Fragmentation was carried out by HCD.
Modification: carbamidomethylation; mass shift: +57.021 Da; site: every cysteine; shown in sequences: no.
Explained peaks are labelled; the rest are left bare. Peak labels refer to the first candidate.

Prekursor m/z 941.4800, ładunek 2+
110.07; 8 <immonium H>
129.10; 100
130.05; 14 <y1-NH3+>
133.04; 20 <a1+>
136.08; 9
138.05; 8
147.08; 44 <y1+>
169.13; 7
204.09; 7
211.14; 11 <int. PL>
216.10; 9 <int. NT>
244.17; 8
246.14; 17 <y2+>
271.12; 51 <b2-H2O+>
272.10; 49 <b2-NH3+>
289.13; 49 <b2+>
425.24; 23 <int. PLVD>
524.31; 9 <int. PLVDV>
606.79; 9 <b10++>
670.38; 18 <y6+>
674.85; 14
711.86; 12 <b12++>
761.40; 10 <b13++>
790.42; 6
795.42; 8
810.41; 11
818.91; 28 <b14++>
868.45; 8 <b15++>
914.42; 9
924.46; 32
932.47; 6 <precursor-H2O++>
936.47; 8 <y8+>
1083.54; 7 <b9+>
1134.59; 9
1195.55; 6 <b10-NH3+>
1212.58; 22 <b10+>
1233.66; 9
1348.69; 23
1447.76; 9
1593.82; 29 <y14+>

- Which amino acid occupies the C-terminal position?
  Glutamine, symbol Q.

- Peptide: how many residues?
  Residues: 16.

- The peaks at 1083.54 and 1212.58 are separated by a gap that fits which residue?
  The step is 129.04; glutamate (E) has residue mass 129.04 and matches it.

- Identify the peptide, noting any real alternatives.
  CKPVNTFVHEPLVDVQ - near certain

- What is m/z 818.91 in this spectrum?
  It is b14++ at m/z 818.91: the first 14 residues (CKPVNTFVHEPLVD), charge 2+.

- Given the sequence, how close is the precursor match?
  Since the calculated m/z is 941.4800, the error works out to 0.0 ppm.

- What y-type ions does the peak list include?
  y1, y2, y6, y8 and y14.